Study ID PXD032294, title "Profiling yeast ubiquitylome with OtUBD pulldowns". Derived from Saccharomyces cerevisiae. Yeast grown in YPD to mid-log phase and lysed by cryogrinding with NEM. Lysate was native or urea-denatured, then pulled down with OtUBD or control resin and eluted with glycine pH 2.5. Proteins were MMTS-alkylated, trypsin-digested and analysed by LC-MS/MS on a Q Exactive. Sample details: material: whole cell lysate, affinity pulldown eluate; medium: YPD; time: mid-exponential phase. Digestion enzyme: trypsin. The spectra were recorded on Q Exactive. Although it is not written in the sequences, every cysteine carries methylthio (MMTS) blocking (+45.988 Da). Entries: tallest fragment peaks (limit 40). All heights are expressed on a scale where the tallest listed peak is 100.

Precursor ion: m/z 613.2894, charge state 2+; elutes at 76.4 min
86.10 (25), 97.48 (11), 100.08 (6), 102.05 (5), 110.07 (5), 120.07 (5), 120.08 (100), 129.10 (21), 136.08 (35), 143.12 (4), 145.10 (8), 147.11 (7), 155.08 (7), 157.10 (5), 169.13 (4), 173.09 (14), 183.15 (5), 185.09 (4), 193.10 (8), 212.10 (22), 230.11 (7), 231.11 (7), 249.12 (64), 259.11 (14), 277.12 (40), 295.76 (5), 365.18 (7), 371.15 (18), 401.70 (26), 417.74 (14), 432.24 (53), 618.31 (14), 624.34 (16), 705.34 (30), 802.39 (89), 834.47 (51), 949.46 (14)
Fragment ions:
147.11: y_1
432.24: y_4
618.31: y_6
705.34: y_7
802.39: y_8
401.70: y_8++
949.46: y_9
277.12: b_2
129.10: y_1-H2O
259.11: b_2-H2O
102.05: a_1
249.12: a_2
157.10: PS-CO internal
185.09: PS internal
371.15: PSGE internal
120.08: imm(F)
Peptide call: EFFPSGEPSTK 99%
Modifications: none
Cleavages seen: 6 of 10
Source protein: Damage-control phosphatase YMR027W (YMR027W, Q04371)
Species: Saccharomyces cerevisiae